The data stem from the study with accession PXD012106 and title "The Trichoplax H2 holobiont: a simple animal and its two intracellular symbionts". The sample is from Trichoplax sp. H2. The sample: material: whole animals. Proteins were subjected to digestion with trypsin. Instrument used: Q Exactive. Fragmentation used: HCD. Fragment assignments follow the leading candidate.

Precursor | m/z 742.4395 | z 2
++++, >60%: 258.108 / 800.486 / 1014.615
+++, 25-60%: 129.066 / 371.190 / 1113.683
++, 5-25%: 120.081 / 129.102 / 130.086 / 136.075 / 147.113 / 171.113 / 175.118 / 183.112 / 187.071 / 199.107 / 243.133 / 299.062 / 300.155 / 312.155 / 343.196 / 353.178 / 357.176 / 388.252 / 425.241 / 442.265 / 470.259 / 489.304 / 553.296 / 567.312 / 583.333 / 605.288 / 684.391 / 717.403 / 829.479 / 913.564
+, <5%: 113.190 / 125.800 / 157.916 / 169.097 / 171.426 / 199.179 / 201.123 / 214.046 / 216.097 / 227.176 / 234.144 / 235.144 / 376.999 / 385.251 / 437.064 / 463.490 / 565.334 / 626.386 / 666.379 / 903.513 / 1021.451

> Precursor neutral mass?
By the relation M = (m/z − 1.00728) × 2, M is 1482.864 Da.

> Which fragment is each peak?
* 147.113 = y1 +K
* 388.252 = y4 +GIA
* 489.304 = y5 +T
* 800.486 = y8 +PTI
* 913.564 = y9 +L
* 1014.615 = y10 +T
* 1113.683 = y11 +V
* 129.066 = b2 +AG
* 258.108 = b3 +E
* 371.190 = b4 +L
* 470.259 = b5 +V
* 684.391 = b7 +TL
* 129.102 = y1-H2O
* 130.086 = y1-NH3
* 201.123 = y2-NH3
* 353.178 = b4-H2O
* 553.296 = b6-H2O
* 666.379 = b7-H2O
* 343.196 = a4
* 442.265 = a5
* 171.113 = internal-GI
* 187.071 = internal-GE
* 199.107 = internal-PT
* 243.133 = internal-EL
* 300.155 = internal-GEL

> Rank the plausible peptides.
AGELVTLPTITGIAK
Match probability: 0.99

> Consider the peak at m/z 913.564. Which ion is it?
The peak at m/z 913.564 belongs to y9, i.e. the last 9 residues (LPTITGIAK), charge 1+.

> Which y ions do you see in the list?
y1, y4, y5, y8, y9, y10 and y11.

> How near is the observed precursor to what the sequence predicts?
-0.9 ppm, based on a calculated m/z of 742.4401.